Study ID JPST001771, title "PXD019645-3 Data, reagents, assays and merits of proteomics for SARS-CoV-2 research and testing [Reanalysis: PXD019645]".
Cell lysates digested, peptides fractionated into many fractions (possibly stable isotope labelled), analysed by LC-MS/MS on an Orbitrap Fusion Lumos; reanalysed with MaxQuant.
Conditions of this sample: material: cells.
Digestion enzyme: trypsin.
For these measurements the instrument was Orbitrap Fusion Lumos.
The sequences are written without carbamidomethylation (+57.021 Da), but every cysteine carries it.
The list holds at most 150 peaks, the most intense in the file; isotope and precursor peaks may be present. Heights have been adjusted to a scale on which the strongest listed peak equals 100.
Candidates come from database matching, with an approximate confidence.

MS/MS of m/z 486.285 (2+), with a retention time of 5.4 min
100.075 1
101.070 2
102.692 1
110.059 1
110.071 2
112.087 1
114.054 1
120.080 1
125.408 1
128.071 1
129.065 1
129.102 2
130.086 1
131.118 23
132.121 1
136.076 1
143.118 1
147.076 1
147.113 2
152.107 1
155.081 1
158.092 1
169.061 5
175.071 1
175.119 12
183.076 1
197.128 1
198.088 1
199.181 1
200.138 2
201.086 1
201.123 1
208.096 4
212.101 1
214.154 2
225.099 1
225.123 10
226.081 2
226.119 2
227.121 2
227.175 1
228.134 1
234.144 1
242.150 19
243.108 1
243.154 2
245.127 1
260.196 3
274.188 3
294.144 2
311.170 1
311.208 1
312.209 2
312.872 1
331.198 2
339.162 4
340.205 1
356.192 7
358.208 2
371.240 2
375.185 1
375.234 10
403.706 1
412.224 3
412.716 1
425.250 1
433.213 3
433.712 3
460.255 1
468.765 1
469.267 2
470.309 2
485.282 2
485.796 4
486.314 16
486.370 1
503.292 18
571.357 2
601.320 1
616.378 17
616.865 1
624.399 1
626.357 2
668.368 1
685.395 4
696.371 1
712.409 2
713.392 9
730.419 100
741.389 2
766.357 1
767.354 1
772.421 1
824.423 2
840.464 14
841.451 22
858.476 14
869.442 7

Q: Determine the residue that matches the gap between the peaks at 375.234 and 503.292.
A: The gap amounts to 128.058; the matching residue is glutamine (Q) at residue mass 128.059.

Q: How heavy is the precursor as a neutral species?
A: That works out to 970.555 Da: (m/z − 1.00728) × 2.

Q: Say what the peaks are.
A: 101.070 [Q immonium], 112.087 [R-NH3 immonium], 158.092 [y1-NH3], 175.119 [y1], 200.138 [int. NL-CO], 201.123 [int. TV], 214.154 [a2], 225.123 [b2-NH3], 228.134 [int. NL], 242.150 [b2], 243.108 [int. QN], 243.154 [b2 isotope], 274.188 [y2], 339.162 [b3-NH3], 356.192 [b3], 358.208 [y3-NH3], 375.234 [y3], 485.282 [y4-H2O], 503.292 [y4], 616.378 [y5], 712.409 [y6-H2O], 713.392 [y6-NH3], 730.419 [y6], 840.464 [y7-H2O], 841.451 [y7-NH3], 858.476 [y7]

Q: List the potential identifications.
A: LQNLQTVR, 0.99

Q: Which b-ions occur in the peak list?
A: b2 and b3.